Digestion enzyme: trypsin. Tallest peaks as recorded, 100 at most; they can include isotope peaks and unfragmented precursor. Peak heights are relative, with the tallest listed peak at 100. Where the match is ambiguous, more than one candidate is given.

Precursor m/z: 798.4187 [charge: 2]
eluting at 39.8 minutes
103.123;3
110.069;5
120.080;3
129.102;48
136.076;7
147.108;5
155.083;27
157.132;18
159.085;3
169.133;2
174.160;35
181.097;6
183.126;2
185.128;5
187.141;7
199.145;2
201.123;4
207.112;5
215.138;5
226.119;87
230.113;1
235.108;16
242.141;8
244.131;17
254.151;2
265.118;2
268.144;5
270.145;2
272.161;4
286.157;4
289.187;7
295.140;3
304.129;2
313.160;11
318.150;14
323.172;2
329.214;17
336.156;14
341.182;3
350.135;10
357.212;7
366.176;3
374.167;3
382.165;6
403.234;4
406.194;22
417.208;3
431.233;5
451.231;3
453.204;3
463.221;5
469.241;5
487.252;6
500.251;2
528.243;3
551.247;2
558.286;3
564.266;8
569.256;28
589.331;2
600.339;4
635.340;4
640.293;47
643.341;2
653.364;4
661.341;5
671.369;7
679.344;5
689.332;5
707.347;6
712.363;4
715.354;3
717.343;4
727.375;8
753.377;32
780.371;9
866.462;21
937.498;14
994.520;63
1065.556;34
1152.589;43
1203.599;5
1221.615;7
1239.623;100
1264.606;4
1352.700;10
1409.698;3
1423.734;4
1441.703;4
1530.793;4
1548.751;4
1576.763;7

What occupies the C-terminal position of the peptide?
K, that is, lysine.

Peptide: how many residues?
The peptide is 17 residues long.

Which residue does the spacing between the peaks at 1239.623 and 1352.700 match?
It works out to 113.077, which fits leucine or isoleucine (L/I) (residue mass 113.084).

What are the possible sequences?
ATAISSAGALIAYSGDK (99%)

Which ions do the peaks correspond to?
129.102  y1-H2O+
136.076  Imm-Y
155.083  b2-H2O+
157.132  int AI-CO
185.128  int AI
201.123  int IS
207.112  int AY-CO
226.119  b3-H2O+
235.108  int AY
244.131  b3+
254.151  int AIS-H2O
272.161  int AIS
357.212  b4+
406.194  y4+
551.247  y5-H2O+
569.256  y5+
640.293  y6+
753.377  y7+
866.462  y8+
937.498  y9+
994.520  y10+
1065.556  y11+
1152.589  y12+
1221.615  y13-H2O+
1239.623  y13+
1352.700  y14+
1423.734  y15+